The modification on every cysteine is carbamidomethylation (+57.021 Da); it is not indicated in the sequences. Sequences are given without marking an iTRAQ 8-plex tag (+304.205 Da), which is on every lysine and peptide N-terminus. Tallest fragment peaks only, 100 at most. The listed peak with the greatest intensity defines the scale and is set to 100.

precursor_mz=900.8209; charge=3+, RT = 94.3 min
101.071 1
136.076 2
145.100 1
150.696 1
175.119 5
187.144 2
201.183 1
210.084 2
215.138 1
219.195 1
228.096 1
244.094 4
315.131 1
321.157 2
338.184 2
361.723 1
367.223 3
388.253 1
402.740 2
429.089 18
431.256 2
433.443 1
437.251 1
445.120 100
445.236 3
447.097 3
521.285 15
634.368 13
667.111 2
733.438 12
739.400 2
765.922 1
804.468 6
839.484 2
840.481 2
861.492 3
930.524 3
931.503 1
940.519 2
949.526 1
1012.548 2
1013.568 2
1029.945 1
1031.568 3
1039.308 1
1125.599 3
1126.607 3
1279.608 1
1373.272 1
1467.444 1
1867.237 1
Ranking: {"TDIVAGSTIDQAVNATFAALVYR": "very strong"}
Formula: C113[13C]7H194N31[15N]O38
Calculated mass: 2699.4437 Da
Cleavages seen: 11 of 22
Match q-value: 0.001
Interpreted peaks:
- y1 +R, 175.119
- y2 +Y, 338.184
- y3 +V, 437.251
- y7, 839.484
- y8 +T, 940.519
- y10 +NA, 1125.599
- b2 +TD, 521.285
- b3 +I, 634.368
- b4 +V, 733.438
- b5 +A, 804.468
- b6 +G, 861.492
- y2-17, 321.157
- b7-18, 930.524
- b8-18, 1031.568
- internal DQA, 315.131
- immonium Q, 101.071
- immonium Y, 136.076
- y7 13C, 840.481
- y10 13C, 1126.607

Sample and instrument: Source organism: Rattus rattus. Conditions of this sample: material: INS-1E insulinoma cells; strain: INS-1E. Proteolysis: trypsin. Note that the data were acquired on LTQ Orbitrap Velos with HCD fragmentation.